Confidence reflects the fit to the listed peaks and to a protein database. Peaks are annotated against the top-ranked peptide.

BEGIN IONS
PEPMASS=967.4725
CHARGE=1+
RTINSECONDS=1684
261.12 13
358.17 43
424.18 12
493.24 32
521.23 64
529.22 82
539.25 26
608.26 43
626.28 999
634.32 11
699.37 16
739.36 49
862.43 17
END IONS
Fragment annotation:
  529.22 y4
  626.28 y5 +P
  739.36 y6 +I
  699.37 b6
  862.43 b7 +Y
  608.26 y5-H2O
  261.12 internal-PY
  358.17 internal-PPY
  424.18 internal-PYY
  521.23 internal-PPYY
Top hit: EVIPPYYS, confident, 98%
Elemental formula: C47H66N8O14 | Theoretical neutral mass: 966.4698 Da | Precursor error: -4.8 ppm | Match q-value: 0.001 | Taxon: Homo sapiens

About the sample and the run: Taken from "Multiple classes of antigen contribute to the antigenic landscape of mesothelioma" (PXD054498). organism=Homo sapiens. Digestion enzyme: none used. Run on Bruker Daltonics timsTOF series.